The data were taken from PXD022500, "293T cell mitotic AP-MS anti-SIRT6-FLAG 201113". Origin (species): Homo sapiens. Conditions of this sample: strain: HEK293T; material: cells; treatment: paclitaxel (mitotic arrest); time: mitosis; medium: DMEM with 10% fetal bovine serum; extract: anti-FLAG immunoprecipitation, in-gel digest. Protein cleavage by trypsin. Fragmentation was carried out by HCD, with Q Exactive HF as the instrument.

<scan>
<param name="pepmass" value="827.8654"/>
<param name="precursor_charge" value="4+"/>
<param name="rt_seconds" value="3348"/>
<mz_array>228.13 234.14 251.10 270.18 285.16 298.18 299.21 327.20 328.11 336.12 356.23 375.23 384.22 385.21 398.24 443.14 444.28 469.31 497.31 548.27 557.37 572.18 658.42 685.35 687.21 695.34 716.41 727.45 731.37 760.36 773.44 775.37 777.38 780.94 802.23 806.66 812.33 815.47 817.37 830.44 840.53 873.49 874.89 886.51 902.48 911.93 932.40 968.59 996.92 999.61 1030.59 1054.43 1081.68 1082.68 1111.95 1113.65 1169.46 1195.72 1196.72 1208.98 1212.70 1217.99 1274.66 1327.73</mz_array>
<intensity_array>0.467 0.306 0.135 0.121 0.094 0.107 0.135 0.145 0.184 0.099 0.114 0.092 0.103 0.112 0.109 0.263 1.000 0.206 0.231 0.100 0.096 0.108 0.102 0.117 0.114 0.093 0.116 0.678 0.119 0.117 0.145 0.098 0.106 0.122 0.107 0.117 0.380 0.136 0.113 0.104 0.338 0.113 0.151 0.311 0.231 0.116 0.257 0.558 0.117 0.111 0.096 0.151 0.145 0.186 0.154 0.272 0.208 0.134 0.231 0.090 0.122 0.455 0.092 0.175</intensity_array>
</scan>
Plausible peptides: {"GGLVGLVDYPDDDEDDDEDEDKEDTLPLSK": "99%"}
Formula: C138H210N32O62
Error: +1.9 ppm
Precursor neutral mass: 3307.432 Da
Fragment matches: 234.14: y2, 444.28: y4, 557.37: y5, 658.42: y6, 773.44: y7, 902.48: y8, 1030.59: y9, 1274.66: y11, 695.34: y12(2+), 817.37: y14(2+), 874.89: y15(2+), 932.40: y16(2+), 996.92: y17(2+), 1054.43: y18(2+), 1111.95: y19(2+), 1169.46: y20(2+), 1217.99: y21(2+), 812.33: y21(3+), 228.13: b3, 327.20: b4, 384.22: b5, 497.31: b6, 270.18: y5-H2O(2+), 1208.98: y21-H2O(2+), 299.21: a4, 356.23: a5, 469.31: a6, 298.18: internal-PLS, 328.11: internal-PDD, 385.21: internal-GLVD, 443.14: internal-PDDD, 572.18: internal-PDDDE, 687.21: internal-PDDDED